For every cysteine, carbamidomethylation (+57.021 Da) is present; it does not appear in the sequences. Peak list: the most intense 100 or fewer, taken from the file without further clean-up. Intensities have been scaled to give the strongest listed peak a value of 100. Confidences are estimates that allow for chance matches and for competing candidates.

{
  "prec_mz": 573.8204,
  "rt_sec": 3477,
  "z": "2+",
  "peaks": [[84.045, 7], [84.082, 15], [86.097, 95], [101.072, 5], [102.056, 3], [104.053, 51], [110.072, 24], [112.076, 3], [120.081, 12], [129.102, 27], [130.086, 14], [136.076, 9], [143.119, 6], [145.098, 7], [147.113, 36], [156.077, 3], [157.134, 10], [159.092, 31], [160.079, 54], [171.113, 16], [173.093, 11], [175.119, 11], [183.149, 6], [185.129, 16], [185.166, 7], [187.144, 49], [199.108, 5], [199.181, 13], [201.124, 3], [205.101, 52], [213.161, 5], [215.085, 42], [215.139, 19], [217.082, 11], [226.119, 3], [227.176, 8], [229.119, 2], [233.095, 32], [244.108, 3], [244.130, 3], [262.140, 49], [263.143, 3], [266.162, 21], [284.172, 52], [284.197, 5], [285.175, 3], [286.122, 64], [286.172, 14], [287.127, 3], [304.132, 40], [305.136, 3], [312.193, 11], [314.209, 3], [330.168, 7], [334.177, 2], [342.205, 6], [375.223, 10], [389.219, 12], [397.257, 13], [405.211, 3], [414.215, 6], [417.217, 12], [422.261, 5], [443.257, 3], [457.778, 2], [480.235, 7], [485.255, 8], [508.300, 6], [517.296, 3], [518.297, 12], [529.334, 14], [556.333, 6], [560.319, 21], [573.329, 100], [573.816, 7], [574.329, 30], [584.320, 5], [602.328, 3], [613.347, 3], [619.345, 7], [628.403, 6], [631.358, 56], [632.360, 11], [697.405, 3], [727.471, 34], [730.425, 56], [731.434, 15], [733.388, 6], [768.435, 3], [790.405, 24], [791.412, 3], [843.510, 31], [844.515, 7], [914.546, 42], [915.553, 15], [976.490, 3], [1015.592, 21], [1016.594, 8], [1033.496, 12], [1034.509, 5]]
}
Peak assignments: 147.113 -> y_1 +K, 284.172 -> y_2 +H, 397.257 -> y_3 +I, 560.319 -> y_4 +Y, 631.358 -> y_5 +A, 730.425 -> y_6 +V, 843.510 -> y_7 +L, 422.261 -> y_7^2+, 914.546 -> y_8 +A, 457.778 -> y_8^2+, 1015.592 -> y_9 +T, 508.300 -> y_9^2+, 233.095 -> b_2 +MT, 304.132 -> b_3 +A, 417.217 -> b_4 +L, 129.102 -> y_1-18, 130.086 -> y_1-17, 266.162 -> y_2-18, 215.085 -> b_2-18, 286.122 -> b_3-18, 205.101 -> a_2, 389.219 -> a_4, 143.119 -> internal-VA-28, 145.098 -> internal-TA-28, 157.134 -> internal-AL-28, 171.113 -> internal-VA, 173.093 -> internal-TA, 185.129 -> internal-AL, 185.166 -> internal-LV-28, 213.161 -> internal-LV, 284.197 -> internal-ALV, 334.177 -> internal-VAY, 414.215 -> internal-YIH, 485.255 -> internal-AYIH, 84.082 -> imm K-17, 86.097 -> imm L/I, 104.053 -> imm M, 110.072 -> imm H, 136.076 -> imm Y, 285.175 -> y_2 isotope, 287.127 -> b_3-18 isotope, 305.136 -> b_3 isotope, 632.360 -> y_5 isotope, 731.434 -> y_6 isotope, 844.515 -> y_7 isotope, 915.553 -> y_8 isotope, 1016.594 -> y_9 isotope
Candidate sequences:
1. MTALVAYIHK [99%]
PTMs: none | Molecular formula: C53H87N13O13S | Explained intensity: 61% | Bonds covered: 9 of 9 | Order not fixed by the main ion series: none

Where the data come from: The sample was taken from Methylocystis hydrogenophila. Experimental condition: strain: SC2; material: cells. The proteins were cleaved with trypsin. Measurements were performed with Q Exactive as the instrument.